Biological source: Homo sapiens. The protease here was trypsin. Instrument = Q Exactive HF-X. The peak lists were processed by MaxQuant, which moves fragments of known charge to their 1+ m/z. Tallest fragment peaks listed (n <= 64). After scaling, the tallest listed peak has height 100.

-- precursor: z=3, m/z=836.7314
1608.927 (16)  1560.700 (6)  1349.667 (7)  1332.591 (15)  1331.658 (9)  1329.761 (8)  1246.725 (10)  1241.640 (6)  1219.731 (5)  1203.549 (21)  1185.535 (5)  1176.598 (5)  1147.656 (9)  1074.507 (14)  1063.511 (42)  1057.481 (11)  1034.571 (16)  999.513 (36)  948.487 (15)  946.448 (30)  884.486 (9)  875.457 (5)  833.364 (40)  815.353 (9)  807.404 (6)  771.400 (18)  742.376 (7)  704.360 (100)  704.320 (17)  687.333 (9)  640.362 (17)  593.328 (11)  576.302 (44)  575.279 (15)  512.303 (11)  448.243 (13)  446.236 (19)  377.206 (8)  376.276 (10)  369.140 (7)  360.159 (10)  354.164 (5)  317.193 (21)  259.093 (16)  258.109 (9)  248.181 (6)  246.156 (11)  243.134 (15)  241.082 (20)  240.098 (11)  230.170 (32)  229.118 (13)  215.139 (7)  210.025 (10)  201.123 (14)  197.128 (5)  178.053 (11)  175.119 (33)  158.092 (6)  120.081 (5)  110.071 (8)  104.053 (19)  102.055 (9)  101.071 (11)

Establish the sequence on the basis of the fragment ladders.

For precursor m/z 836.7314 and charge 3+: neutral mass 2507.172 Da.

The y series is read from the C-terminus and starts from water plus a proton (19.018):
y1 175.119: +156.101 = R
y2 246.156: +71.037 = A
y3 317.193: +71.037 = A
y4 446.236: +129.043 = E
y5 575.279: +129.043 = E
y6 704.320: +129.041 = E
y7 833.364: +129.044 = E
y8 946.448: +113.084 = L/I
y9 1074.507: +128.059 = Q
y10 1203.549: +129.042 = E
y11 1332.591: +129.042 = E
y13 1560.700: +228.109 = a gap (could be D + L/I, or E + V, or M + P, in either order)
From the last y ion to the intact peptide (MH+): 947.48 = unidentified residues

Start at 1.007 (a proton) and follow the b series from the N-terminus:
b1 377.206: +376.199 = M(+15.99) with the terminal +229.16
b2 448.243: +71.037 = A
b3 576.302: +128.059 = Q
b4 704.360: +128.058 = Q
b6 948.487: +244.127 = a gap (could be F + P, or L/I + M, in either order)
b7 1063.511: +115.024 = D
b8 1176.598: +113.087 = L/I

So far the sequence reads [TMT6plex]-M[Oxidation]AQQ<244.127>DLEEQLEEEEAAR, with masses in place of the unread parts. Read L as L or I.

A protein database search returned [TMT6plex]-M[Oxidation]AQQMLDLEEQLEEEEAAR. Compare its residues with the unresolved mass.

244.127 Da is ML, whose residues add up to 244.125.
Peptide mass: 2507.172 Da (calculated).

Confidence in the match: 0.99
Peak assignments:
b4: 704.360
b3: 576.302
b7: 1063.511
y7: 833.364
b7-CH4SO: 999.513
y1: 175.119
tag ion: 230.170
y8: 946.448
y10: 1203.549
y3: 317.193
EE-H2O internal: 241.082
Imm-M: 104.053
y4: 446.236
b5-CH4SO: 771.400
b4-CH4SO: 640.362
y6: 704.320
EE internal: 259.093
b6: 948.487
y11: 1332.591
y5: 575.279
LE internal: 243.134
LD-CO internal: 201.123
y9: 1074.507
LD internal: 229.118
b2: 448.243
EQ-H2O internal: 240.098
y9-NH3: 1057.481
b3-CH4SO: 512.303
Imm-Q: 101.071
y2: 246.156
MLD internal: 360.159
y7-H2O: 815.353
b4-NH3: 687.333
EQ internal: 258.109
Imm-E: 102.055
b6-CH4SO: 884.486
b1: 377.206
LE-CO internal: 215.139
y13: 1560.700
y1-NH3: 158.092
b9-CH4SO: 1241.640
b8: 1176.598
y10-H2O: 1185.535